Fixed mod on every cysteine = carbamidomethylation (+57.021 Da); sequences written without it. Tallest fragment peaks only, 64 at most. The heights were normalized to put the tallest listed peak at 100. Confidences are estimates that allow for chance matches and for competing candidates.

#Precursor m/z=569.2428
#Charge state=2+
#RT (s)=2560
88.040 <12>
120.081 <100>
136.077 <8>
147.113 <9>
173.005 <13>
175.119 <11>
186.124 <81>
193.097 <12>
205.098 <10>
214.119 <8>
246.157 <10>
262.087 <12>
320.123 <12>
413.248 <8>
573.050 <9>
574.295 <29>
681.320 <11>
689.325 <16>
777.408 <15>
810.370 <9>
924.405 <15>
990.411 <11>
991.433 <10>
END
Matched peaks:
88.040 immonium D
120.081 immonium F
175.119 y1
205.098 b2
246.157 y2
320.123 b3
574.295 y6
689.325 y7
990.411 y10
Call: FGDEDGAAEAR
Conf.: very high
Not ruled out: none
PTMs: none; Calculated mass: 1136.4734 Da; Precursor error: -2.1 ppm; Share of listed intensity explained: 49%; From protein: ApaG domain-containing protein (THAPSDRAFT_22763, B8C306); Order not shown by the fragments: G6-E9

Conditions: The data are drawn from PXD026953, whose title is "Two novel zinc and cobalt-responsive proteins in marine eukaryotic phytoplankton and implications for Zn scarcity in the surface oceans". Experimental condition: organism: Thalassiosira pseudonana; strain: CCMP1335; material: whole cells; treatment: zinc added (no cobalt); time: log phase; medium: EDTA-buffered trace metal seawater medium. Enzymatic digestion was performed using trypsin. The instrument in this experiment was Q Exactive.